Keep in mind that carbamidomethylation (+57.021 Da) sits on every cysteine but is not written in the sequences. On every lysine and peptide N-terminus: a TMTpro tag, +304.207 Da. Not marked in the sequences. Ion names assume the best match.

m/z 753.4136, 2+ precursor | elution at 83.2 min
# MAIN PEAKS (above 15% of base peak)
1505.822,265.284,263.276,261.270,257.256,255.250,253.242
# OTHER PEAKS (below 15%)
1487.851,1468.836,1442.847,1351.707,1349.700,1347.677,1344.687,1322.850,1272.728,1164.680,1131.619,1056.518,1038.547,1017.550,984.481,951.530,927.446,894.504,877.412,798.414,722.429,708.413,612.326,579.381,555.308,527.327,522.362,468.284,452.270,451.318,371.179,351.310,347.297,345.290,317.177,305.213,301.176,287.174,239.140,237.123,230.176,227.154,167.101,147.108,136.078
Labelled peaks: 136.078 = imm. Y; 305.213 = tag ion; 451.318 = y1; 468.284 = b1; 522.362 = y2; 555.308 = b2; 579.381 = y3; 612.326 = b3; 708.413 = y4; 798.414 = b4; 894.504 = y5; 927.446 = b5; 951.530 = y6; 984.481 = b6; 1038.547 = y7; 1505.822 = precursor
Assignment: YSGWEGAK
Confidence: probable, 90%
PTMs: only the fixed ones
Chemical formula: C57[13C]14H106N12[15N]4O19
Explained intensity: 24%
Precursor neutral mass: 1504.813 Da

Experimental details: The biological source of the sample is Cricetulus griseus. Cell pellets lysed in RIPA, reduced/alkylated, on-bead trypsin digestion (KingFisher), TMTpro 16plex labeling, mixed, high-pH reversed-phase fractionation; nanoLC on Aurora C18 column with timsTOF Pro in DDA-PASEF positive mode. Proteolysis: trypsin. The instrument was timsTOF Pro.